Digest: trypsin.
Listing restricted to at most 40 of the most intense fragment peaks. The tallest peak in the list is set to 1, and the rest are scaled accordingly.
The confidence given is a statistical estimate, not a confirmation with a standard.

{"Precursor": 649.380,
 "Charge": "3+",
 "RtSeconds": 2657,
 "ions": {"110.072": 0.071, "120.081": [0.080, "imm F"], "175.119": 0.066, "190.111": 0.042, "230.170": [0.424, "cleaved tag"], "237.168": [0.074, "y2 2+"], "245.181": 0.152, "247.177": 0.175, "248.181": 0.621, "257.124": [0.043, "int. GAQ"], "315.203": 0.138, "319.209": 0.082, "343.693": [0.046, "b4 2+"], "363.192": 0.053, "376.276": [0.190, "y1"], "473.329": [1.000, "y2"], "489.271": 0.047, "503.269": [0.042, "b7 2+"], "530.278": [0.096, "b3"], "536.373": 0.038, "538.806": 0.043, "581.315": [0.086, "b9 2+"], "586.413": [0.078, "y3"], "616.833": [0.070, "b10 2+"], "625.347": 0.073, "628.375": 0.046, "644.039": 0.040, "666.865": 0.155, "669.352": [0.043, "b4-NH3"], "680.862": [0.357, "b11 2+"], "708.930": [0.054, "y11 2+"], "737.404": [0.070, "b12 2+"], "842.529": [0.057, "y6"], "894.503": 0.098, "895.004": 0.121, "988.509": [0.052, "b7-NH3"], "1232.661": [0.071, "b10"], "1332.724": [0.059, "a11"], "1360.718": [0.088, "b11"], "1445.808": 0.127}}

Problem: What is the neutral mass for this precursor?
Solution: 1945.118 Da; that is (m/z − 1.00728) times 3.

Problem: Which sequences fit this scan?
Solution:
#1 (tmt)-NADRFTAVGAQIPK(tmt) - 99%

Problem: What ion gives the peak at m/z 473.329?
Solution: The annotation at m/z 473.329 is y2, which stands for the last 2 residues (PK), charge 1+.

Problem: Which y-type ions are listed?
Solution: y1, y2, y3, y6 and y11.

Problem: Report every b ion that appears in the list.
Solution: b3, b4, b7, b9, b10, b11 and b12.

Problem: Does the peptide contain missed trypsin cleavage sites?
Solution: 1, on the C-terminal side of R4.